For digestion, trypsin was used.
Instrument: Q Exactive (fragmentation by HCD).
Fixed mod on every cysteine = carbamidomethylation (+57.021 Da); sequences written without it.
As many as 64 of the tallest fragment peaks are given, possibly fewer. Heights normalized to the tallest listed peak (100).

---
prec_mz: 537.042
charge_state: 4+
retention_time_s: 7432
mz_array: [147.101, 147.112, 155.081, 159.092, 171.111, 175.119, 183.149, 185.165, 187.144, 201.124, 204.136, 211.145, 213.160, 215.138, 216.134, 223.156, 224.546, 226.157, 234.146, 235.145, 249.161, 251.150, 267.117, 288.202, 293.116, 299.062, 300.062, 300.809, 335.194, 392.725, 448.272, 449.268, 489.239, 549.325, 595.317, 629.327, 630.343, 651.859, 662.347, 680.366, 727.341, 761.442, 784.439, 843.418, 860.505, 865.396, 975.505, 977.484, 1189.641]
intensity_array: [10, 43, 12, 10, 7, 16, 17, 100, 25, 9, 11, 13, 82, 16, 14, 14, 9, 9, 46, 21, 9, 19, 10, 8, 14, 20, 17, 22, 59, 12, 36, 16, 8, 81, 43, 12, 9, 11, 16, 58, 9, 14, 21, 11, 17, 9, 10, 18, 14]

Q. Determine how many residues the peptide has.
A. 18 amino acid residues.

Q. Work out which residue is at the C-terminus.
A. Residue: lysine (K).

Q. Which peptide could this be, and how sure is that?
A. IVIHSPHLYEIYMTLTSK
Chance of being right: 99%

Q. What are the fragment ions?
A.
y1: 147.11
y3-18^2: 159.09
a2: 185.17
int TL-28: 187.14
b2: 213.16
int TL: 215.14
y2-18: 216.13
int IH-28: 223.16
y2: 234.15
int IH: 251.15
y3: 335.19
b7^2: 392.73
y4: 448.27
b8^2: 449.27
y5: 549.33
b10^2: 595.32
b11^2: 651.86
y6-18: 662.35
y6: 680.37
b7: 784.44
y7: 843.42
b10: 1189.64

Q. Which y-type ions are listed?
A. y1, y2, y3, y4, y5, y6 and y7.

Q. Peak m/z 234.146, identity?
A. That's y2 at m/z 234.146, in other words the last 2 residues (SK), charge 1+.

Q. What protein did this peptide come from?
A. Acyl-coenzyme A diphosphatase NUDT19 (Nudt19, Q6AYD9), residues 321 to 338.